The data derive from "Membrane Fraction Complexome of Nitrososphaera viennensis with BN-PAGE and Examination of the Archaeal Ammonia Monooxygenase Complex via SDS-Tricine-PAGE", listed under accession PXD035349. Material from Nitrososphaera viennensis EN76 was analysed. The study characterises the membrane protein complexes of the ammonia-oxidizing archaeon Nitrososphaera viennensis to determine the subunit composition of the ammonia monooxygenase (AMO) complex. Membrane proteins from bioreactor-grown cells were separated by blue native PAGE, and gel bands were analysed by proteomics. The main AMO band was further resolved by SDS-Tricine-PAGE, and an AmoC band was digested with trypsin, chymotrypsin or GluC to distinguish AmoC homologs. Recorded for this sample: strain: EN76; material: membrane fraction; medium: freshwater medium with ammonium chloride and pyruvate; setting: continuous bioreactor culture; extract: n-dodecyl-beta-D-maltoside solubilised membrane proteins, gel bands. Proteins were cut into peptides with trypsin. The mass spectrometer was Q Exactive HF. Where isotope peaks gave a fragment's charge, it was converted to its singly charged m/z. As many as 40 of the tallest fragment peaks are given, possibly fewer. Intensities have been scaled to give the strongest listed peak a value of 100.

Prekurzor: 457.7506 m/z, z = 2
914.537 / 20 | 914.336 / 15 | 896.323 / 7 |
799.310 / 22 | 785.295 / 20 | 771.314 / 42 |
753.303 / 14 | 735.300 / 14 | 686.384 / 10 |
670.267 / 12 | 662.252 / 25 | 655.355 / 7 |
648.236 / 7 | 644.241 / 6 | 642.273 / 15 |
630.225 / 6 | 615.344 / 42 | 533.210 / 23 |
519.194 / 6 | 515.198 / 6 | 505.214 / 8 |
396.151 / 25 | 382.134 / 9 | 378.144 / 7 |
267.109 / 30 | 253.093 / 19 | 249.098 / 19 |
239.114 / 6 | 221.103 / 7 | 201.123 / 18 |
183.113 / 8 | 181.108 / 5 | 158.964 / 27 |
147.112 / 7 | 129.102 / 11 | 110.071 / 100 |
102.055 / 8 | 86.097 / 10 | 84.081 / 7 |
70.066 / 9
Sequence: EVAPNSVAK 90%
Mods: none
Elemental formula: C39H67N11O14
Mass error: -0.3 ppm
Explained intensity: 17%
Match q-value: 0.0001
Protein's organism: Nitrososphaera viennensis
Order not fixed by the main ion series: E1-V2, P4-A8
Marked peaks: 70.07 (immonium P); 84.08 (immonium K-NH3); 102.06 (a1); 129.10 (y1-H2O); 147.11 (y1); 201.12 (a2); 615.34 (y6); 686.38 (y7)